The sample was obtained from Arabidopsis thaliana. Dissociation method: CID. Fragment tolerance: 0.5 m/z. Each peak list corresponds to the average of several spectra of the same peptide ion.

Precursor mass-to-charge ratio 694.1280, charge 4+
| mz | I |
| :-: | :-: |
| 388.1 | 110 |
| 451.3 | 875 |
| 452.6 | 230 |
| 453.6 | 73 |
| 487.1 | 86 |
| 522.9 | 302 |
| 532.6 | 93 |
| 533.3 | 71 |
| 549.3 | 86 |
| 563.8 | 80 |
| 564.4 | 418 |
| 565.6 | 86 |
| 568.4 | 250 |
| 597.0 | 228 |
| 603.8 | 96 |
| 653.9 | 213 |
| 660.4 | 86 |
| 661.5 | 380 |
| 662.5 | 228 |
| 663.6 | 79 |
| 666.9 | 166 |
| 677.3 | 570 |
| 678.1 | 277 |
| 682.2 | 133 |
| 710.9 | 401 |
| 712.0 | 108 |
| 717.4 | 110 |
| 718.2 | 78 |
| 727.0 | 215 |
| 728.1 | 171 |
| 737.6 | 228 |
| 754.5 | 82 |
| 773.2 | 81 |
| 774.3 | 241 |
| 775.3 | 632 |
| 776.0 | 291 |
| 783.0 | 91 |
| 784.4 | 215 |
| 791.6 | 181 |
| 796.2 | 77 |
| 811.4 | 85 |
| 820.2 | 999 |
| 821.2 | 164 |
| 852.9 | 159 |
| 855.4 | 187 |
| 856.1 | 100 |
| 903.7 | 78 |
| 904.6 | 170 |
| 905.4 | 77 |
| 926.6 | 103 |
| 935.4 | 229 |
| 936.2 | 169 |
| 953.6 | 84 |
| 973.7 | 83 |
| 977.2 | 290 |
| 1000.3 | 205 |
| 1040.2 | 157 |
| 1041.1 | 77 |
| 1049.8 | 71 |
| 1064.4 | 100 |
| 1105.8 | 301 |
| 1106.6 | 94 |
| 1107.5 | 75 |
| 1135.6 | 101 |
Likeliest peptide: [+304.2054]-DELLEC[+57.0215]AGEVFANVTSGILK[+304.2054]
P(correct): 0.99
Alternatives: nothing close
Modified residues: an iTRAQ 8-plex tag on the N-terminus, carbamidomethylation on C6 and an iTRAQ 8-plex tag on K20; Formula: C108[13C]14H201N29[15N]2O39S; Share of listed intensity explained: 57%; Bond coverage: 11 of 19; Order taken from the database: D1-E2, A7-G8, A12-T15, S16-I18
Identified fragments: 451.3 is y1; 564.4 is y2; 727.0 is y11(2+); 791.6 is y12(2+); 855.4 is y14(2+); 935.4 is y15(2+); 1000.3 is y16(2+); 549.3 is b2; 1064.4 is b6; 661.5 is b9(2+); 710.9 is b10(2+); 784.4 is b11(2+); 977.2 is b15(2+); 1105.8 is b18(2+); 1040.2 is b17-18(2+); 568.4 is y8(2+) or b7(2+); 677.3 is y3 or y10(2+); 775.3 is b4 or b11-18(2+); 820.2 is y13(2+) or b12(2+); 904.6 is b5 or y6-18; 926.6 is b14(2+) or y15-18(2+); 1135.6 is y8 or b7; 565.6 is y2 iso1